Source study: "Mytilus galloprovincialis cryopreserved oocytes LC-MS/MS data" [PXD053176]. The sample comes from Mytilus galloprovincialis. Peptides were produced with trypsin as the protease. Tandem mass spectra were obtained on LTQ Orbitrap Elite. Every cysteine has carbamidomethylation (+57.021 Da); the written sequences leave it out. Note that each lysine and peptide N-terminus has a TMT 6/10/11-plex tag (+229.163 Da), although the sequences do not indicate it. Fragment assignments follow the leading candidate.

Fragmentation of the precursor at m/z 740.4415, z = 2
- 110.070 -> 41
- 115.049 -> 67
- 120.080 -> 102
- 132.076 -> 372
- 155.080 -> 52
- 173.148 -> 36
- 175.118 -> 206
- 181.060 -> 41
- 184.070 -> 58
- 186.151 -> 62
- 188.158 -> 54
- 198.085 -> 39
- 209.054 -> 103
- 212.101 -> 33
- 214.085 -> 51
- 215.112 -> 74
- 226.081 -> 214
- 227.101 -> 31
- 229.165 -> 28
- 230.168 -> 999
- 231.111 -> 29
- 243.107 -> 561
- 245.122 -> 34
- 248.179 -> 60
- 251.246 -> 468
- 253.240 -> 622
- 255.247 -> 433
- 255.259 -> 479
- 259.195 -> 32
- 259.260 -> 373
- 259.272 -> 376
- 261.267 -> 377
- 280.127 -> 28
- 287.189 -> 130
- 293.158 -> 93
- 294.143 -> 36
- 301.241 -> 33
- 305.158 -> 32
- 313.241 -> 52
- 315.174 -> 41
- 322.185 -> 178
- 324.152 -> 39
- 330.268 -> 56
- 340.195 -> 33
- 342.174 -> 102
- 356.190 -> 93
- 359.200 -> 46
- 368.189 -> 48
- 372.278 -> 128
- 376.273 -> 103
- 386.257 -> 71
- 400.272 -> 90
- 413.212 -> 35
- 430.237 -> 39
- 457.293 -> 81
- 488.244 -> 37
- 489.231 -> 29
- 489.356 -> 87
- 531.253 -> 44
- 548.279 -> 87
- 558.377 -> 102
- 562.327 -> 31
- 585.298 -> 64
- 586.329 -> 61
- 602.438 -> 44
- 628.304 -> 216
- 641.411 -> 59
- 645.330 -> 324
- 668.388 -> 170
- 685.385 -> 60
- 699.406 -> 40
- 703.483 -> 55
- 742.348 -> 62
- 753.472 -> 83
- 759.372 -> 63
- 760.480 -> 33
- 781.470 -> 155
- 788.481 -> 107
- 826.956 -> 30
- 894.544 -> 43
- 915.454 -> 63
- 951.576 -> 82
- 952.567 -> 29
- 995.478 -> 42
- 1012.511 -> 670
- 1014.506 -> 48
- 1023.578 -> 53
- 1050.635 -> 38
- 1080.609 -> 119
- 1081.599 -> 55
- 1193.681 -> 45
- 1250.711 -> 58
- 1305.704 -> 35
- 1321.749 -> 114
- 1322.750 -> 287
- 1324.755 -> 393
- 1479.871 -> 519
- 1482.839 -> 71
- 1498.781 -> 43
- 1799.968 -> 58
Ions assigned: 230.17 [cleaved tag] | 1479.87 [p] | 175.12 [y1] | 668.39 [b5] | 781.47 [b6] | 287.19 [b1] | 372.28 [a2] | 1080.61 [y11] | 342.17 [y3-NH3] | 400.27 [b2] | 753.47 [a6] | 951.58 [b8] | 457.29 [b3] | 586.33 [y6] | 1023.58 [y10] | 359.20 [y3] | 1193.68 [y12] | 894.54 [b7] | 699.41 [y7] | 430.24 [y4] | 1050.64 [b9] | 413.21 [y4-NH3] | 245.12 [y2-NH3] | 259.20 [a1]
Shortlist:
#1 GLGPNLIGVAPSR, good
Modified residues: only the fixed ones | Elemental formula: C63[13C]4H115N18[15N]O18 | Calculated monoisotopic mass: 1478.8772 Da | Precursor mass error: -5.9 ppm | Explained intensity: 26% | Bonds covered: 10 of 12 | From protein: Solute carrier family 25, member 33/36 (MGAL_10B064174, A0A8B6DKE6) | Residues: 14-26 | Measured neutral mass: 1478.868 Da